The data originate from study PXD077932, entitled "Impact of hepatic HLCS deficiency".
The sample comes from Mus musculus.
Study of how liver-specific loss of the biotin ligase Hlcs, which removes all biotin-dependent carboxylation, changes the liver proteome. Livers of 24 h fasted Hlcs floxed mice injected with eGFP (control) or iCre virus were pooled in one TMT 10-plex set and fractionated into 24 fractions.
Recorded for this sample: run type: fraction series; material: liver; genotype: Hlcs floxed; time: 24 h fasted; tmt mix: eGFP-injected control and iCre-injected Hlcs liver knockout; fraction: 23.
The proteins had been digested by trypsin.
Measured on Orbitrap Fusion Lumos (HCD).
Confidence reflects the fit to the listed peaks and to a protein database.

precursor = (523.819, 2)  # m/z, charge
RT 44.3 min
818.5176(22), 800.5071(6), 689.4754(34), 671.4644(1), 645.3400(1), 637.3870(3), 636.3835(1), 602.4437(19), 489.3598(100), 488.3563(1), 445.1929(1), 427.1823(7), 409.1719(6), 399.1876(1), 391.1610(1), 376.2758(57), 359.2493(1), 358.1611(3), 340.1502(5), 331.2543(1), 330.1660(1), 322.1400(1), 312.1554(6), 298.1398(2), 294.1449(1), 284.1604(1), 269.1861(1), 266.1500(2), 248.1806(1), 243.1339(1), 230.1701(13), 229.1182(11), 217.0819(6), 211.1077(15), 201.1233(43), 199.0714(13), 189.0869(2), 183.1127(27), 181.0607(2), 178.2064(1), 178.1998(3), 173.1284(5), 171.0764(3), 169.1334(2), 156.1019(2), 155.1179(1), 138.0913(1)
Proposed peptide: EVESILK[TMT6plex]
P(correct): 0.50
Runners-up: EVESLIK[TMT6plex], 0.50
Mass alone cannot separate the I and L versions.
Neutral mass: 1045.623 Da
Assignments, assuming the first: 489.36: y(2); 376.28: y(1); 201.12: a(2); 689.48: y(4); 818.52: y(5); 602.44: y(3); 211.11: b(2)-H2O; 199.07: internal ES-H2O; 230.17: whole tag; 229.12: b(2); 427.18: b(4)-H2O; 217.08: internal ES; 800.51: y(5)-H2O; 340.15: b(3)-H2O; 358.16: b(3); 189.09: internal ES-CO; 330.17: a(3); 445.19: b(4); 671.46: y(4)-H2O; 359.25: y(1)-NH3